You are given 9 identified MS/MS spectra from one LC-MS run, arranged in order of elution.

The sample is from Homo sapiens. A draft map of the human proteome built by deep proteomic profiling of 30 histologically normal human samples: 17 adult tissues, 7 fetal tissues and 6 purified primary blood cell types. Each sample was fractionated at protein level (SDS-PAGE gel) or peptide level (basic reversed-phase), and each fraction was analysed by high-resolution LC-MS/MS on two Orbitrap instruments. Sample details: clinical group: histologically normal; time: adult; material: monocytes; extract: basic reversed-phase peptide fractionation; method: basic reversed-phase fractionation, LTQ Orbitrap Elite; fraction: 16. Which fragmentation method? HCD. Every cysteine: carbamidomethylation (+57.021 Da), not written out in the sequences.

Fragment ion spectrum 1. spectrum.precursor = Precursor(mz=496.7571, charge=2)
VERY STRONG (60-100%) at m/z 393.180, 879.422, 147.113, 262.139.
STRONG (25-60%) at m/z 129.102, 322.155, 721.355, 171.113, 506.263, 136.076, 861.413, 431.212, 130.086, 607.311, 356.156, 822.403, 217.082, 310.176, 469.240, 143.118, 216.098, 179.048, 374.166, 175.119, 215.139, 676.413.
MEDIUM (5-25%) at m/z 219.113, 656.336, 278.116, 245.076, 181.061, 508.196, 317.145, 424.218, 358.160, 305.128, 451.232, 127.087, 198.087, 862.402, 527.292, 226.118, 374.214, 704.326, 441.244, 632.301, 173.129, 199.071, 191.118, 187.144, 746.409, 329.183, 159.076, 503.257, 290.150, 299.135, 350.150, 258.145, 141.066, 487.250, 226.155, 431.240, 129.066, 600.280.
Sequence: LGTNTIMDK (secure)
Theoretical neutral mass: 991.5008 Da | Explained intensity: 60% | Bonds covered: 8 of 8
Peaks accounted for:
129.102 → y1-H2O
130.086 → y1-NH3
141.066 → internal GT-H2O
143.118 → a2
147.113 → y1
159.076 → internal GT
171.113 → b2
187.144 → internal TI-CO
198.087 → internal TN-H2O
215.139 → internal TI
216.098 → internal TN
262.139 → y2
299.135 → internal TNT-H2O
317.145 → internal TNT
329.183 → internal NTI
374.166 → internal GTNT
393.180 → y3
431.212 → y8-H2O++
469.240 → b5-H2O
487.250 → b5
506.263 → y4
607.311 → y5
704.326 → y6-NH3
721.355 → y6
822.403 → y7
861.413 → y8-H2O
862.402 → y8-NH3
879.422 → y8

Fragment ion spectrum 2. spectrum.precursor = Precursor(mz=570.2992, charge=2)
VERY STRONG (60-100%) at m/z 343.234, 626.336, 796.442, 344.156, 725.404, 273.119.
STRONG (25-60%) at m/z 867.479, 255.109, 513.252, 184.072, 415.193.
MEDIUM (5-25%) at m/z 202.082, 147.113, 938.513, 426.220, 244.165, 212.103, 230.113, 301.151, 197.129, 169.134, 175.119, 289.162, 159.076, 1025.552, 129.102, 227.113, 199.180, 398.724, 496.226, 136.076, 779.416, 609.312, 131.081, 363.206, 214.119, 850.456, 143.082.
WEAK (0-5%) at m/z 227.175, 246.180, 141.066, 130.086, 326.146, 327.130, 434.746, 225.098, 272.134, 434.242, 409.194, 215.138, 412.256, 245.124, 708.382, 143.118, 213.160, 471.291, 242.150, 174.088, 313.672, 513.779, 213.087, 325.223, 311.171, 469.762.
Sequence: (+43.01)-ASAAAVLSHNR (secure)
Theoretical neutral mass: 1138.5843 Da | Explained intensity: 78% | Bonds covered: 10 of 10
Peaks accounted for:
131.081 → internal SA-CO
141.066 → internal SA-H2O
143.082 → internal AA
159.076 → internal SA
174.088 → a2
175.119 → y1
184.072 → b2-H2O
202.082 → b2
212.103 → internal SAA-H2O
213.160 → internal VL
214.119 → internal AAA
225.098 → internal SH
230.113 → internal SAA
242.150 → internal AAV
245.124 → a3
255.109 → b3-H2O
272.134 → y2-NH3
273.119 → b3
289.162 → y2
301.151 → internal SAAA
313.672 → y5++
326.146 → b4-H2O
344.156 → b4
363.206 → y6++
398.724 → y7++
409.194 → y3-NH3
415.193 → b5
426.220 → y3
434.242 → y8++
434.746 → y8++ isotope
469.762 → y9++
496.226 → y4-NH3
513.252 → y4
609.312 → y5-NH3
626.336 → y5
708.382 → y6-NH3
725.404 → y6
779.416 → y7-NH3
796.442 → y7
850.456 → y8-NH3
867.479 → y8
938.513 → y9
1025.552 → y10

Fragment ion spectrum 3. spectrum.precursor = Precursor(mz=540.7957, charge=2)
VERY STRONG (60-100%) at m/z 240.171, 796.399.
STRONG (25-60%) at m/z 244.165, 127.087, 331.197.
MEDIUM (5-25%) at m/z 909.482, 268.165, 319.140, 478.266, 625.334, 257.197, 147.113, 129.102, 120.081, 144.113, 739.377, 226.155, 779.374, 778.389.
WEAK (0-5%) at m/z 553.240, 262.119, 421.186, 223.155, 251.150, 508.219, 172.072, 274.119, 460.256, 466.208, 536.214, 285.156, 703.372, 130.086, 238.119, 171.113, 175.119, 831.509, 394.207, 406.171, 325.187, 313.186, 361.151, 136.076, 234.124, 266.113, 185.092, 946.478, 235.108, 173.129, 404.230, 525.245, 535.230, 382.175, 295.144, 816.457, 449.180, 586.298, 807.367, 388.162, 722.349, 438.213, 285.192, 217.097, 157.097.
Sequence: (+43.01)-KLGNFFSPK (probable)
Theoretical neutral mass: 1079.5764 Da | Explained intensity: 63% | Bonds covered: 8 of 8
Peaks accounted for:
120.081 → immonium F
129.102 → y1-H2O
130.086 → y1-NH3
144.113 → a1
147.113 → y1
157.097 → internal SP-CO
171.113 → internal LG
172.072 → internal GN
185.092 → internal SP
217.097 → internal FS-H2O
226.155 → y2-H2O
234.124 → internal NF-CO
235.108 → internal FS
244.165 → y2
257.197 → a2
262.119 → internal NF
268.165 → b2-NH3
285.156 → internal LGN
285.192 → b2
295.144 → internal FF
313.186 → y3-H2O
319.140 → internal GNF
325.187 → b3-NH3
331.197 → y3
382.175 → internal FFS
460.256 → y4-H2O
466.208 → internal GNFF
478.266 → y4
586.298 → b5-NH3
625.334 → y5
722.349 → y6-NH3
739.377 → y6
778.389 → y7-H2O
779.374 → y7-NH3
796.399 → y7
909.482 → y8

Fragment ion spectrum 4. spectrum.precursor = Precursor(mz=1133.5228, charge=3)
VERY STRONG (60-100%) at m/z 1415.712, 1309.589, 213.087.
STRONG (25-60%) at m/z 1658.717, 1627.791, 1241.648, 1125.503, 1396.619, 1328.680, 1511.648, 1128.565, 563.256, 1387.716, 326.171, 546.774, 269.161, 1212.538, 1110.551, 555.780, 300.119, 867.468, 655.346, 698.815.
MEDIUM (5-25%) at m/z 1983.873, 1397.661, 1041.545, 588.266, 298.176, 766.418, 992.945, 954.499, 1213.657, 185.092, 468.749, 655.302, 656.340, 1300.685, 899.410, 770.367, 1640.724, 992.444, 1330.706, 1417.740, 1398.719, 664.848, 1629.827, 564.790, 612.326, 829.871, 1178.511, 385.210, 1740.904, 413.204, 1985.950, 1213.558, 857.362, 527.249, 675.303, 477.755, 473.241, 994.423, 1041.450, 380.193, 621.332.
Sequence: RPPSQSLTSSSLSSPDIFDSPSPEEDKEEHI (probable)
Theoretical neutral mass: 3397.5798 Da | Explained intensity: 84% | Bonds covered: 19 of 30
Peaks accounted for:
185.092 → internal PS
213.087 → internal PD
269.161 → y2
300.119 → internal SPD
326.171 → internal PDI
380.193 → y3-H2O
385.210 → internal LSSP
413.204 → internal SPDI
468.749 → b9-H2O++
473.241 → internal PDIF
477.755 → b9++
527.249 → y4
555.780 → b11-H2O++
563.256 → y9++
564.790 → b11++
588.266 → internal PDIFD
612.326 → b12-H2O++
621.332 → b12++
655.302 → y11++
655.346 → y5
664.848 → b13++
675.303 → internal PDIFDS
698.815 → y12++
766.418 → b7
770.367 → y6
867.468 → b8
899.410 → y7
954.499 → b9
992.444 → y17++
992.945 → y17++ isotope
1110.551 → b11-H2O
1125.503 → y9
1128.565 → b11
1212.538 → y10
1213.657 → a12
1241.648 → b12
1300.685 → a13
1309.589 → y11
1328.680 → b13
1387.716 → a14
1396.619 → y12
1415.712 → b14
1511.648 → y13
1627.791 → b16
1658.717 → y14
1983.873 → y17
1985.950 → b19-NH3

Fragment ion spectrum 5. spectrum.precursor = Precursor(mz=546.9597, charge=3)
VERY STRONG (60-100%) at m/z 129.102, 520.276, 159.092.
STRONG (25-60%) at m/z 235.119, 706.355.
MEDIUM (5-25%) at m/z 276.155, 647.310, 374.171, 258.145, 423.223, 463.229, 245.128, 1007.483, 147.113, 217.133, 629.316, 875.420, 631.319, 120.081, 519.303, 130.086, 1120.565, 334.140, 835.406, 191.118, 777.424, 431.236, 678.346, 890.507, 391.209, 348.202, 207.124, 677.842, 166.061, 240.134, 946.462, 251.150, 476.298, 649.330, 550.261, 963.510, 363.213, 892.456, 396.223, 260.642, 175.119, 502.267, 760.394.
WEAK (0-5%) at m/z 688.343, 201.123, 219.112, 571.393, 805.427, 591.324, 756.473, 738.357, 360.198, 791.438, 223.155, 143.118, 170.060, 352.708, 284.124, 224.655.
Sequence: (+43.01)-IKPHIDSVWPFEK (secure)
Theoretical neutral mass: 1637.8566 Da | Explained intensity: 74% | Bonds covered: 11 of 12
Peaks accounted for:
120.081 → immonium F
129.102 → a1
130.086 → y1-NH3
147.113 → y1
159.092 → immonium W
207.124 → internal PH-CO
217.133 → internal PF-CO
235.119 → internal PH
245.128 → internal PF
251.150 → b4-H2O++
258.145 → y2-H2O
260.642 → y4++
276.155 → y2
348.202 → internal PHI
363.213 → internal KPH
374.171 → internal PFE
423.223 → y3
463.229 → internal PHID
476.298 → internal KPHI
502.267 → y4-H2O
519.303 → b4
520.276 → y4
550.261 → internal PHIDS
629.316 → y10++
649.330 → internal PHIDSV
677.842 → y11++
678.346 → y11++ isotope
688.343 → y5-H2O
706.355 → y5
805.427 → y6
892.456 → y7
1007.483 → y8
1120.565 → y9

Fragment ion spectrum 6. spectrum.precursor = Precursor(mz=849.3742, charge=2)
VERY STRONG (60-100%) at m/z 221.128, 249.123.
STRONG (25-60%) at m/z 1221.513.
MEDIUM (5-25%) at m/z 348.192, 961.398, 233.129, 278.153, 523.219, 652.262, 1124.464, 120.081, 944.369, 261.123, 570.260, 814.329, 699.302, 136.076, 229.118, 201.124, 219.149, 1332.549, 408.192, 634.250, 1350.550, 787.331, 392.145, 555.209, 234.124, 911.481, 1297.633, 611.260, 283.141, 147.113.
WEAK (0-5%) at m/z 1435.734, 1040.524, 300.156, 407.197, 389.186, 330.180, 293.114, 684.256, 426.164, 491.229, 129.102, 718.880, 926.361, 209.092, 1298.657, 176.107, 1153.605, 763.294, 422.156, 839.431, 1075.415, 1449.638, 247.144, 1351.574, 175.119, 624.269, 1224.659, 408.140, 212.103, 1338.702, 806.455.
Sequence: TFVEPYFDEYEMK (secure)
Theoretical neutral mass: 1696.7331 Da | Explained intensity: 80% | Bonds covered: 11 of 12
Peaks accounted for:
120.081 → immonium F
129.102 → y1-H2O
136.076 → immonium Y
147.113 → y1
201.124 → internal VE-CO
219.149 → internal FV-CO
221.128 → a2
229.118 → internal VE
247.144 → internal FV
249.123 → b2
261.123 → y2-NH3
278.153 → y2
293.114 → internal EY
330.180 → b3-H2O
348.192 → b3
389.186 → y3-H2O
392.145 → internal FDE
407.197 → y3
408.140 → internal DEY
408.192 → internal PYF
422.156 → internal EYE
426.164 → internal YFD
523.219 → internal PYFD
555.209 → internal YFDE
570.260 → y4
611.260 → y9++
652.262 → internal PYFDE
699.302 → y5
814.329 → y6
944.369 → y7-NH3
961.398 → y7
1124.464 → y8
1221.513 → y9
1332.549 → y10-H2O
1350.550 → y10
1449.638 → y11

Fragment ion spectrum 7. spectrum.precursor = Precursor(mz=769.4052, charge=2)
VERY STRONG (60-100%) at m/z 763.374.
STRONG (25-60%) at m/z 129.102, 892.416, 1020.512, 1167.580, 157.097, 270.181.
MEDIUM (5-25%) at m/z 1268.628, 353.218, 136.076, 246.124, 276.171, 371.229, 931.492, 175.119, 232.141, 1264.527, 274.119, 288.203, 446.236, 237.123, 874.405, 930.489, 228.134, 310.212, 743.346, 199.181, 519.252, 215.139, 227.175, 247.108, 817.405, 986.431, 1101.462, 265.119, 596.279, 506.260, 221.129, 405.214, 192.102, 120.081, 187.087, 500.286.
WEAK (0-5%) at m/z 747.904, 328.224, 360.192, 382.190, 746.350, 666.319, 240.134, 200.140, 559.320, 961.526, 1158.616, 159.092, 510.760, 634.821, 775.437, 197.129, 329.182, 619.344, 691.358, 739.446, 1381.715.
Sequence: (+43.01)-ILTFKEPFGTEGR (secure)
Theoretical neutral mass: 1536.7936 Da | Explained intensity: 67% | Bonds covered: 10 of 12
Peaks accounted for:
120.081 → immonium F
129.102 → a1
157.097 → b1
175.119 → y1
197.129 → internal LT-H2O
215.139 → internal LT
232.141 → y2
270.181 → b2
276.171 → internal FK
353.218 → b3-H2O
371.229 → b3
382.190 → y7++
405.214 → internal FKE
500.286 → b4-H2O
506.260 → internal TFKE
510.760 → y9++
519.252 → y5
634.821 → y11++
666.319 → y6
691.358 → y12++
746.350 → y7-NH3
763.374 → y7
775.437 → b6
874.405 → y8-H2O
892.416 → y8
1020.512 → y9
1167.580 → y10
1268.628 → y11
1381.715 → y12

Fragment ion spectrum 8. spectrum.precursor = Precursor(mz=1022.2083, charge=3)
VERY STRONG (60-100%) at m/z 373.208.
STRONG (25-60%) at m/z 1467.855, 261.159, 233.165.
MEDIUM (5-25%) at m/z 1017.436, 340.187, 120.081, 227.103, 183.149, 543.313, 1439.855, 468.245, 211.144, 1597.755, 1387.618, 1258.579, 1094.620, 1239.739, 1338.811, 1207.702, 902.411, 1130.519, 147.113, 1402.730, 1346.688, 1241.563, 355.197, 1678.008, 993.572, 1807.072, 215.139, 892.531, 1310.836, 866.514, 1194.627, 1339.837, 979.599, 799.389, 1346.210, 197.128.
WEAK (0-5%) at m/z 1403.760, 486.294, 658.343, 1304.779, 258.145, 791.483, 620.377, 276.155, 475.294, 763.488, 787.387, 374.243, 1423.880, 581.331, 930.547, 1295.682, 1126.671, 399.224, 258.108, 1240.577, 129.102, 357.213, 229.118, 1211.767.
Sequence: FLLTTTPRPVIVEPLEQLDDEDGLPEK (secure)
Theoretical neutral mass: 3063.6016 Da | Explained intensity: 86% | Bonds covered: 21 of 26
Peaks accounted for:
120.081 → immonium F
129.102 → y1-H2O
147.113 → y1
183.149 → internal PL-CO
197.128 → internal PV
211.144 → internal PL
215.139 → internal LT
227.103 → internal EP
229.118 → internal VE
233.165 → a2
258.108 → internal EQ
258.145 → y2-H2O
261.159 → b2
276.155 → y2
340.187 → internal EPL
355.197 → y3-H2O
373.208 → y3
374.243 → b3
468.245 → internal PLEQ
475.294 → b4
486.294 → y4
543.313 → y5
581.331 → internal PLEQL
620.377 → b11++
658.343 → y6
787.387 → y7
799.389 → y14++
902.411 → y8
930.547 → b8
1017.436 → y9
1126.671 → b10
1130.519 → y10
1194.627 → y21++
1239.739 → b11
1240.577 → y11-H2O
1241.563 → y11-NH3
1258.579 → y11
1295.682 → y23++
1338.811 → b12
1346.210 → y24++
1346.688 → b24++
1387.618 → y12
1402.730 → y25++
1439.855 → a13
1467.855 → b13
1597.755 → y14
1678.008 → b15

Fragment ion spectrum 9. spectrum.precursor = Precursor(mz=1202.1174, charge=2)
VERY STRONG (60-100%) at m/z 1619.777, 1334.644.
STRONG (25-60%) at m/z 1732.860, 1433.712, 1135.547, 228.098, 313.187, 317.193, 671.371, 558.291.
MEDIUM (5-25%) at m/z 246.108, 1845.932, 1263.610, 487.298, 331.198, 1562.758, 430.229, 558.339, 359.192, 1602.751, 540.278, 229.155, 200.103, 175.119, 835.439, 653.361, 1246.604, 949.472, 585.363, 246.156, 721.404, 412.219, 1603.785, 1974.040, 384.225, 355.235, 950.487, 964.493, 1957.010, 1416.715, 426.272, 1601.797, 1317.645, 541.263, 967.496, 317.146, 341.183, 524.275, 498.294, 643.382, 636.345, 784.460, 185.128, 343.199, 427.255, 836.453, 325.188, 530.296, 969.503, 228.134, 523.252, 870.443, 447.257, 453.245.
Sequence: SSAIAQLLGEVAQGNENYAGIAAR (secure)
Theoretical neutral mass: 2402.2190 Da | Explained intensity: 80% | Bonds covered: 19 of 23
Peaks accounted for:
175.119 → y1
185.128 → internal AI
200.103 → internal AQ
228.098 → b3-H2O
246.108 → b3
246.156 → y2
313.187 → internal IAQ
317.193 → y3
331.198 → a4
341.183 → b4-H2O
343.199 → internal SAIA
355.235 → internal QLL
359.192 → b4
384.225 → internal AIAQ
412.219 → b5-H2O
426.272 → internal IAQL
430.229 → b5
487.298 → y5
530.296 → a6
540.278 → b6-H2O
541.263 → b6-NH3
558.291 → b6
558.339 → y6
643.382 → a7
653.361 → b7-H2O
671.371 → b7
721.404 → y7
784.460 → b8
835.439 → y8
964.493 → y9
1135.547 → y11
1263.610 → y12
1334.644 → y13
1433.712 → y14
1562.758 → y15
1602.751 → y16-NH3
1619.777 → y16
1732.860 → y17